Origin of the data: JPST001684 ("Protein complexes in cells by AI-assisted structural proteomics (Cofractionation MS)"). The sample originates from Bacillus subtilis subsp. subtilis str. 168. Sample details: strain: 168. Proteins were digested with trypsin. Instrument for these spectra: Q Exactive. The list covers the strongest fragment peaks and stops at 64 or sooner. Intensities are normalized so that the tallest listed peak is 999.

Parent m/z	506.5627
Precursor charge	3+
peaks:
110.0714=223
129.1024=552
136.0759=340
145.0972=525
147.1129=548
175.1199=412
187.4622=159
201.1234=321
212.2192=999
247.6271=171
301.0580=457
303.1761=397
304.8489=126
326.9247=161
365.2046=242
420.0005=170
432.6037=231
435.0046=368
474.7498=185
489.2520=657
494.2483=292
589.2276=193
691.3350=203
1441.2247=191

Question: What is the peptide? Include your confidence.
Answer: RAHEM(+15.99)DAAMWGAR [0.95]

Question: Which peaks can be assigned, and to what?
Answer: [(489.2520, "y4"), (175.1199, "y1"), (303.1761, "y3"), (494.2483, "b4"), (365.2046, "b3"), (110.0714, "imm H"), (691.3350, "y6"), (247.6271, "b4++")]

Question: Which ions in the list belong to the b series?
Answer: b3 and b4.

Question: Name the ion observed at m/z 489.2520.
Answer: It is y4 at m/z 489.2520: the last 4 residues (WGAR), charge 1+.

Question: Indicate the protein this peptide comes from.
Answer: Nicotinate phosphoribosyltransferase (pncB, O32090), residues 165 to 177.